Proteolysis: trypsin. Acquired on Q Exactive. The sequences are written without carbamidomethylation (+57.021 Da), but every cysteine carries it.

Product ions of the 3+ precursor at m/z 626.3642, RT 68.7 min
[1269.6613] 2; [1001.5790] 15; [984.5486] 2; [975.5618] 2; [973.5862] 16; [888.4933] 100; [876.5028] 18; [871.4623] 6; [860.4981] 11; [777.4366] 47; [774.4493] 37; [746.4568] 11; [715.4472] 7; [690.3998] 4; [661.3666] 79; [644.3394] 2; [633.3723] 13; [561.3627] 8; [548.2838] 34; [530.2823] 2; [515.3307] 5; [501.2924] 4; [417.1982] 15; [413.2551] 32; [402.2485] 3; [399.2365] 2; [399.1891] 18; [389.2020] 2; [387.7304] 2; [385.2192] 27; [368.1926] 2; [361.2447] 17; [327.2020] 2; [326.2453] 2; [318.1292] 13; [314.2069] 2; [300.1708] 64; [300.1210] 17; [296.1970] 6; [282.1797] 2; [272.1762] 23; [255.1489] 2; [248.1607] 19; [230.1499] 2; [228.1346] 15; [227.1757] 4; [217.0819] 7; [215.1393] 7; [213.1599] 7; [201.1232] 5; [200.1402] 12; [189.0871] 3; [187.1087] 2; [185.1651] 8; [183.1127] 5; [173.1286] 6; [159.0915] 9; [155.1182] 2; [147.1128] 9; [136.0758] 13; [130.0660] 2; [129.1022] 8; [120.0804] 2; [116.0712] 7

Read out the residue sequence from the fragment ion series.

Precursor record: m/z 626.3642 | charge 3+ | neutral mass 1876.071 Da.

y series | from C-terminus | start H2O + H+ (19.018):
y1 147.1128: +128.0950 = K
y2 248.1607: +101.0479 = T
y3 361.2447: +113.0840 = L/I
y5 561.3627: +200.1180 = a gap that could be L/I + S, or T + V
y6 690.3998: +129.0371 = E
y7 777.4366: +87.0368 = S
y8 876.5028: +99.0662 = V
From the final y ion to the whole peptide (MH+): 1000.58 = an unread stretch

From a start of one proton (1.007), the b ions read from the N-terminal end:
b ion 385.2192: +384.2119 = an unread stretch
b ion 548.2838: +163.0646 = Y
b ion 661.3666: +113.0828 = L/I
b ion 774.4493: +113.0827 = L/I
b ion 888.4933: +114.0440 = N
b ion 1001.5790: +113.0857 = L/I

These singly charged ions give only part of the sequence: <384.2119>YLLNLVSE<200.1180>LTK. Any L could be I.

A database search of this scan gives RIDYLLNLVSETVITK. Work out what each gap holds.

- RID: calculated 384.212, observed 384.2119
- TV: calculated 200.116, observed 200.1180
The whole peptide comes to 1876.067 Da, against 1876.071 measured.

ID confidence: 0.99
Annotation: 147.1128 is y1, 248.1607 is y2, 361.2447 is y3, 561.3627 is y5, 690.3998 is y6, 777.4366 is y7, 876.5028 is y8, 385.2192 is b3, 548.2838 is b4, 661.3666 is b5, 774.4493 is b6, 387.7304 is b6^2+, 888.4933 is b7, 1001.5790 is b8, 501.2924 is b8^2+, 129.1022 is y1-18, 230.1499 is y2-18, 116.0712 is y2-17^2+, 272.1762 is y5-18^2+, 368.1926 is b3-17, 644.3394 is b5-17, 871.4623 is b7-17, 984.5486 is b8-17, 633.3723 is a5, 746.4568 is a6, 860.4981 is a7, 973.5862 is a8, 173.1286 is int. TV-28, 183.1127 is int. TV-18, 185.1651 is int. LV-28, 187.1087 is int. VS, 189.0871 is int. SE-28, 200.1402 is int. LN-28, 201.1232 is int. TV, 213.1599 is int. LV, 215.1393 is int. IT, 217.0819 is int. SE, 227.1757 is int. LL, 228.1346 is int. LN, 296.1970 is int. TVI-18, 300.1210 is int. SET-18, 314.2069 is int. TVI, 318.1292 is int. SET, 327.2020 is int. NLV, 417.1982 is int. VSET, 136.0758 is Imm-Y